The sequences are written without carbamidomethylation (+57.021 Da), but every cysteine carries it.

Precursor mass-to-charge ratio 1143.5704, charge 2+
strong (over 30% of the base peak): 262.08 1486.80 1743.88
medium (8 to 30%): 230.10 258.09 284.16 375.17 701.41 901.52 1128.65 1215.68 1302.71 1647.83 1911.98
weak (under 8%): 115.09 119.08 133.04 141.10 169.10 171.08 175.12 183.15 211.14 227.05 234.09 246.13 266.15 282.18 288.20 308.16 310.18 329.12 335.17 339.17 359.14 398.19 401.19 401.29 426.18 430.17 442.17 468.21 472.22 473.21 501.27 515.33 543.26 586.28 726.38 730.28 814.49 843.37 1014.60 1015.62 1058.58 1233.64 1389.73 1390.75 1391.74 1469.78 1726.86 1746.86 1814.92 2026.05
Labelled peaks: 175.12 is y(1) +R, 288.20 is y(2) +L, 401.29 is y(3) +I, 515.33 is y(4) +N, 701.41 is y(5) +W, 814.49 is y(6) +L, 901.52 is y(7) +S, 1014.60 is y(8) +I, 1128.65 is y(9) +N, 1215.68 is y(10) +S, 1302.71 is y(11) +S, 1389.73 is y(12) +S, 1486.80 is y(13) +P, 1743.88 is y(15) +PC, 1814.92 is y(16) +A, 1911.98 is y(17) +P, 262.08 is b(2) +TC, 375.17 is b(3) +L, 472.22 is b(4) +P, 543.26 is b(5) +A, 1469.78 is y(13)-NH3, 1726.86 is y(15)-NH3, 234.09 is a(2), 141.10 is int PA-CO, 169.10 is int PA, 183.15 is int LP-CO, 211.14 is int LP, 230.10 is int PC-CO, 258.09 is int PC, 266.15 is int PAP, 282.18 is int LPA, 329.12 is int APC, 426.18 is int PAPC, 442.17 is int PCPS, 586.28 is int PSSSNI, 133.04 is Imm-C(cam)
Best match: TCLPAPCPSSSNISLWNILR - confident, 99%
Formula: C99H160N28O30S2 | Theoretical neutral mass: 2285.1297 Da

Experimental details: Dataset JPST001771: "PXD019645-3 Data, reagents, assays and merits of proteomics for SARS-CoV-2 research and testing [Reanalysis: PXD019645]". The sample: material: cells. Digestion enzyme: trypsin. MS/MS acquired on Orbitrap Fusion Lumos.